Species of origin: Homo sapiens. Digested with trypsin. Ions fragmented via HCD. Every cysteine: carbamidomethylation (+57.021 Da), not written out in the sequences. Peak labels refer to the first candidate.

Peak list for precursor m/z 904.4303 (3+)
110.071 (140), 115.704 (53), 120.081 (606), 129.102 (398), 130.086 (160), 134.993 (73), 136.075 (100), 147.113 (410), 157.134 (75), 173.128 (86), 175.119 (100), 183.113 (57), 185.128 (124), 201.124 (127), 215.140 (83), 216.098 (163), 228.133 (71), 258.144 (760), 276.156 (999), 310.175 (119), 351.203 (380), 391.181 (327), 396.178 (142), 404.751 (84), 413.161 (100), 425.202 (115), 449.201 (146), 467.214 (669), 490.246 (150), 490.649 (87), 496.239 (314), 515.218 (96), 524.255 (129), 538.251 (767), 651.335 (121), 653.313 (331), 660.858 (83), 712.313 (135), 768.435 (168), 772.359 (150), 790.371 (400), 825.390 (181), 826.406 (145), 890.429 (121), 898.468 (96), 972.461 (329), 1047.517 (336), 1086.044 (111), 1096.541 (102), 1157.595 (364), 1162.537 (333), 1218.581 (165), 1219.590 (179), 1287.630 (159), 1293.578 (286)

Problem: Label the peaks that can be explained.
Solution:
m/z 147.113: y1 +K
m/z 276.156: y2 +E
m/z 391.181: y3 +D
m/z 490.246: y4 +V
m/z 653.313: y5 +Y
m/z 790.371: y6 +H
m/z 1047.517: y9 +GTV
m/z 524.255: y9++
m/z 1162.537: y10 +D
m/z 1293.578: y11 +M
m/z 413.161: b4
m/z 712.313: b7 +EGL
m/z 825.390: b8 +L
m/z 972.461: b9 +F
m/z 1218.581: b11 +FV
m/z 129.102: y1-H2O
m/z 130.086: y1-NH3
m/z 258.144: y2-H2O
m/z 772.359: y6-H2O
m/z 1287.630: b12-H2O
m/z 173.128: internal SL-CO
m/z 183.113: internal SL-H2O
m/z 201.124: internal SL
m/z 110.071: H immonium
m/z 120.081: F immonium
m/z 136.075: Y immonium
m/z 1219.590: b11 iso1

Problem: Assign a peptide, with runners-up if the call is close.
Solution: MGSHEGLLFFVSLMDGTVHYVDEK
Estimated confidence: high, 99%

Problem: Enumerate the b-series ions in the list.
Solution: b4, b7, b8, b9 and b11.